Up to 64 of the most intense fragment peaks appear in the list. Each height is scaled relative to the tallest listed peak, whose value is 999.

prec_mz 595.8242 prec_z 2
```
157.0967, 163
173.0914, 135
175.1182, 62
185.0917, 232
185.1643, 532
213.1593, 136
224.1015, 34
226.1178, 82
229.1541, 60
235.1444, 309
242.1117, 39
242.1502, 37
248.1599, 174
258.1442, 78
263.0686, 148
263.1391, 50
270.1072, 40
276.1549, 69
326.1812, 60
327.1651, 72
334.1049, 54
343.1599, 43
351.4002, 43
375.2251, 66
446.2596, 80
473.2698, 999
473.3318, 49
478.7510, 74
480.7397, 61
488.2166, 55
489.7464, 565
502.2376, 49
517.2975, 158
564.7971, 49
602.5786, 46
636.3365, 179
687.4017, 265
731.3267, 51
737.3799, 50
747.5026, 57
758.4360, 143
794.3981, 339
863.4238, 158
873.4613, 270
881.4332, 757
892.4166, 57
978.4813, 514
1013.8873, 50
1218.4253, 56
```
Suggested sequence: VLPSGTYPQTK - 99%
Modifications: none | Cleavages seen: 7 of 10 | Observed mass: 1189.634 Da | Order not shown by the fragments: V1-L2, P8-Q9, T10-K11
Fragment matches: 473.27 (y4) | 881.43 (y8) | 489.75 (y9++) | 185.16 (a2) | 978.48 (y9) | 794.40 (y7) | 185.09 (int. PS) | 636.34 (y5) | 248.16 (y2) | 157.10 (int. PS-CO) | 863.42 (y8-H2O) | 213.16 (b2) | 226.12 (int. PQ) | 327.17 (int. PQT) | 480.74 (y9-H2O++) | 737.38 (y6) | 343.16 (int. PSGT) | 242.11 (int. PSG) | 224.10 (int. PSG-H2O)

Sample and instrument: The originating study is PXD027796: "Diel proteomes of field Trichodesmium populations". Conditions of this sample: organism: Trichodesmium; material: colonies of mixed morphology; setting: open ocean surface, subtropical Atlantic; extract: SDS protein extract, tryptic digest. Proteins were subjected to digestion with trypsin. The measurements were made on Q Exactive HF.